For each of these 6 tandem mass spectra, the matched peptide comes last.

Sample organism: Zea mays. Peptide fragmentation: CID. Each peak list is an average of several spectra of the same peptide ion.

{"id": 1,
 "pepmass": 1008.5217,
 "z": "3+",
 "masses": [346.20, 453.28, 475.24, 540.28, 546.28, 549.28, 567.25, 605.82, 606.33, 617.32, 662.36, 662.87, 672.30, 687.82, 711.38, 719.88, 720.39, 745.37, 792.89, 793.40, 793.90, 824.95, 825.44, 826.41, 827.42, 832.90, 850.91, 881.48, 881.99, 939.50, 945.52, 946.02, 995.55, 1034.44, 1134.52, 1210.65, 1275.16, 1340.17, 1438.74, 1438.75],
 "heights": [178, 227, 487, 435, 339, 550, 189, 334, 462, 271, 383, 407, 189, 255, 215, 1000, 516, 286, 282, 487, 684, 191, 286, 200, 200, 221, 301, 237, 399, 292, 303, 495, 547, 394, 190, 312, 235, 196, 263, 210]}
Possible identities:
1. RPNFDPVISALLDPIIQ(deam)VC(cam)EQAAEAQK: confident
Elemental formula: C133H215N35O43S
Peak identities: y3 at 346.20, y4 at 475.24, b10-H2O 2+ at 540.28, y5 at 546.28, b10 2+ at 549.28, y10 2+ at 567.25, b11 2+ at 605.82, b11 2+ 13C at 606.33, y6 at 617.32, b12 2+ at 662.36, b12 2+ 13C at 662.87, b13-NH3 2+ at 711.38, b13 2+ at 719.88, b13 2+ 13C at 720.39, y7 at 745.37, y14 2+ at 793.40, y14 2+ 13C at 793.90, b15 2+ at 824.95, b15 2+ 13C at 825.44, b7 at 826.41, b7 13C at 827.42, y15 2+ at 850.91, b16 2+ at 881.48, b16 2+ 13C at 881.99, b8 at 939.50, b17 2+ at 946.02, b18 2+ at 995.55, y9 at 1034.44, b11 at 1210.65, b23 2+ at 1275.16, b13 at 1438.75

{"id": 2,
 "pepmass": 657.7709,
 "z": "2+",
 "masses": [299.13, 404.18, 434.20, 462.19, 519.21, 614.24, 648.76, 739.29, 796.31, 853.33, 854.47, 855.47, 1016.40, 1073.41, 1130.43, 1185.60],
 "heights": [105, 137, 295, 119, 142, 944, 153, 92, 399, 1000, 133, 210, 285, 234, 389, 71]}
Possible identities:
1. SPGGYGGGYDNDR: confident
Elemental formula: C54H75N17O22
Peak identities: b4 at 299.13, y3 at 404.18, a5 at 434.20, b5 at 462.19, b6 at 519.21, y12 2+ at 614.24, precursor-H2O 2+ at 648.76, y6 at 739.29, b9 at 796.31, y8 at 853.33, y9 at 1016.40, y10 at 1073.41, y11 at 1130.43

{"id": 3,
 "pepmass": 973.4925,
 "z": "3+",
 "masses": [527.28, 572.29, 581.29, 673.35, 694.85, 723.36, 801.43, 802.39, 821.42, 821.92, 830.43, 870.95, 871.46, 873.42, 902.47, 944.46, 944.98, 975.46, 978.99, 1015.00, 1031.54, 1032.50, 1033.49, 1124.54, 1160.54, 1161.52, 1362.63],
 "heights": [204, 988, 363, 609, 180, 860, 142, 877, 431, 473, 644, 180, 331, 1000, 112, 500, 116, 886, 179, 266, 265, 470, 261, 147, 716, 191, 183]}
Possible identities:
1. RYEIVN(deam)GVVEVEGITVESAAETPAEQK: probable
Elemental formula: C126H204N32O47
Peak identities: y5 at 572.29, y6 at 673.35, b12 2+ at 694.85, b13 2+ at 723.36, y7 at 802.39, b15-H2O 2+ at 821.42, b15-NH3 2+ at 821.92, b15 2+ at 830.43, b16-H2O 2+ at 870.95, b16-NH3 2+ at 871.46, y8 at 873.42, y9 at 944.46, b18-H2O 2+ at 978.99, b19-NH3 2+ at 1015.00, b9 at 1031.54, y11 at 1160.54

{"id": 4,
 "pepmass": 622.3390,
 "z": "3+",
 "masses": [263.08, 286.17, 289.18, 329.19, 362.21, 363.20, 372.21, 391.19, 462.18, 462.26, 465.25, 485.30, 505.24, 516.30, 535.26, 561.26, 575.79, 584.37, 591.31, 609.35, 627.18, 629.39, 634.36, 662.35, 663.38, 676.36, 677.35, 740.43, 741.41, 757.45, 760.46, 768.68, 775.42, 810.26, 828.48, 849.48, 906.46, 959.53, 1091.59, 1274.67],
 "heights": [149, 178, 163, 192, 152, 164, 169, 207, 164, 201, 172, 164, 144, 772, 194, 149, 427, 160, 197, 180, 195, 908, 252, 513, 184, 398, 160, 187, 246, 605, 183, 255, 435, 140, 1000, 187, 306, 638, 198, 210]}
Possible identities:
1. TAGVYVALMMAQIEVLR: confident
Elemental formula: C83H141N21O23S2
Peak identities: int(MM) at 263.08, int(VYV) at 362.21, int(AGVY) at 391.19, int(MMAQ) at 462.18, y4 at 516.30, b6 at 591.31, y5 at 629.39, b7 at 662.35, y6-NH3 at 740.43, y6 at 757.45, b8 at 775.42, y7 at 828.48, b9 at 906.46, y8 at 959.53, y11 at 1274.67

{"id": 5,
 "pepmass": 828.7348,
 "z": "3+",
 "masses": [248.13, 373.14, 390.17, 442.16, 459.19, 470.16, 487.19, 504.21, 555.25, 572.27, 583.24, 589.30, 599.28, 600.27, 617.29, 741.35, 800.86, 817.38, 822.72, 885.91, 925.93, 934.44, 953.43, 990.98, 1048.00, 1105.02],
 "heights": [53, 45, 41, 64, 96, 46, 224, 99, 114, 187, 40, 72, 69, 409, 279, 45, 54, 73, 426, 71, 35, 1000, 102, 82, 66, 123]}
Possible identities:
1. QFNNIPGLMEGTTKPDYATC(cam)VK: probable
Elemental formula: C108H170N28O35S2
Peak identities: a2 at 248.13, b3-NH3 at 373.14, b3 at 390.17, b4-NH3 at 487.19, b4 at 504.21, a5 at 589.30, b5-H2O at 599.28, b5-NH3 at 600.27, b5 at 617.29, y6 at 741.35, y14 2+ at 800.86, precursor-H2O 3+ at 822.72, y16 2+ at 885.91, y17 2+ at 934.44, y8 at 953.43, y18 2+ at 990.98, y19 2+ at 1048.00, y20 2+ at 1105.02

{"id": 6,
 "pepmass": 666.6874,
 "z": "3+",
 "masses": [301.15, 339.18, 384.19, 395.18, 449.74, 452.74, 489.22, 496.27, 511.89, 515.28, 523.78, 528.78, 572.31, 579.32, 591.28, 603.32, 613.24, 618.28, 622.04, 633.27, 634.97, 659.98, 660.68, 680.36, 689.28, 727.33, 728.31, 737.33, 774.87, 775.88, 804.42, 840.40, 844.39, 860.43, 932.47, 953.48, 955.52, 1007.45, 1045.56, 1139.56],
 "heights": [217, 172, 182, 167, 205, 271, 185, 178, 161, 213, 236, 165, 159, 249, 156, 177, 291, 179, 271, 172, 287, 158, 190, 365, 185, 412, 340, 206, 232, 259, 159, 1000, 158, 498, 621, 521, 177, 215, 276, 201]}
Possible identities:
1. TKDNVFVQLIC(cam)TIQYR: probable
Elemental formula: C89H144N24O26S
Peak identities: y4 at 579.32, precursor-H2O 3+ at 660.68, y5 at 680.36, b7 at 804.42, y6 at 840.40, b8 at 932.47, y7 at 953.48, b9 at 1045.56